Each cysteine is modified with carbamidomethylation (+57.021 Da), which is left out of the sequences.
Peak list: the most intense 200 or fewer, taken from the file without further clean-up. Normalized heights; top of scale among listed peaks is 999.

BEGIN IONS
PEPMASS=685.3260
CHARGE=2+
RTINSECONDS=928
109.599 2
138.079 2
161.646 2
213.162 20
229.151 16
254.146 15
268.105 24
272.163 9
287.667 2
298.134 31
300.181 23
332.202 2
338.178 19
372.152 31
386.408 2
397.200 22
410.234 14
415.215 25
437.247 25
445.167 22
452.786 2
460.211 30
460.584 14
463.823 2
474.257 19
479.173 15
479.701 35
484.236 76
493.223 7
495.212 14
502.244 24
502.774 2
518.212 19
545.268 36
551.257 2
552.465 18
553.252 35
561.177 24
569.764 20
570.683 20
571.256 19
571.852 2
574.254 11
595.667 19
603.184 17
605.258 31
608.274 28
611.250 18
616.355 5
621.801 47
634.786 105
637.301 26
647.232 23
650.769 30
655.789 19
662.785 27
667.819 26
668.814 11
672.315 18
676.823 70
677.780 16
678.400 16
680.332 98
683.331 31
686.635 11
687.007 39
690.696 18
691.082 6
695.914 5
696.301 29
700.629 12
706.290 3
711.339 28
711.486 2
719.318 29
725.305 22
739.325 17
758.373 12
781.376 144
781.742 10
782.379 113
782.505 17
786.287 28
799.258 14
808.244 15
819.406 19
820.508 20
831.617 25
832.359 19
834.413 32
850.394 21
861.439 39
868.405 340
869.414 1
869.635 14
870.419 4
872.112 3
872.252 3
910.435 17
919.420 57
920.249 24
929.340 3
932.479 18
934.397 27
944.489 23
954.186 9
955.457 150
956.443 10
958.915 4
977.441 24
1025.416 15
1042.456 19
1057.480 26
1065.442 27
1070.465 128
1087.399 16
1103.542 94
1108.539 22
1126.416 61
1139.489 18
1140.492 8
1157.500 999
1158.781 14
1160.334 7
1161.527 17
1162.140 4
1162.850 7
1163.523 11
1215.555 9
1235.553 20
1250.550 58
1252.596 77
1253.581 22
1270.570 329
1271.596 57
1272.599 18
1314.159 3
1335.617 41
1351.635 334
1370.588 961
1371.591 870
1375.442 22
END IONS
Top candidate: VLSDSSTQDVYR [99%]
Mass error: -10.7 ppm | Explained intensity: 37% | Backbone bonds with an ion: 9 of 11 | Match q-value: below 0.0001 | Protein match: Nucleolar protein 58 (PDIGIT_LOCUS15381, A0A9W4UWE8) | Protein positions: 107-118
Fragment matches: 213.162 = b2 | 338.178 = y2 | 397.200 = b4-H2O | 415.215 = b4 | 437.247 = y3 | 484.236 = b5-H2O | 502.244 = b5 | 571.256 = b6-H2O | 672.315 = b7-H2O | 676.823 = parent-NH3²⁺ | 680.332 = y5 | 781.376 = y6 | 782.379 = y6 isotope | 850.394 = y7-H2O | 868.405 = y7 | 869.414 = y7 isotope | 955.457 = y8 | 1070.465 = y9 | 1139.489 = y10-H2O | 1140.492 = y10-H2O isotope | 1157.500 = y10 | 1270.570 = y11

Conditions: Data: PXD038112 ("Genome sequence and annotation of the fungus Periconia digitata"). Material from Periconia digitata was analysed. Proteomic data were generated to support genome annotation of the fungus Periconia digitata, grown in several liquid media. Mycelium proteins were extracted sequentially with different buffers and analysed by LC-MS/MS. Protease used: trypsin. The measurements were made on timsTOF Pro.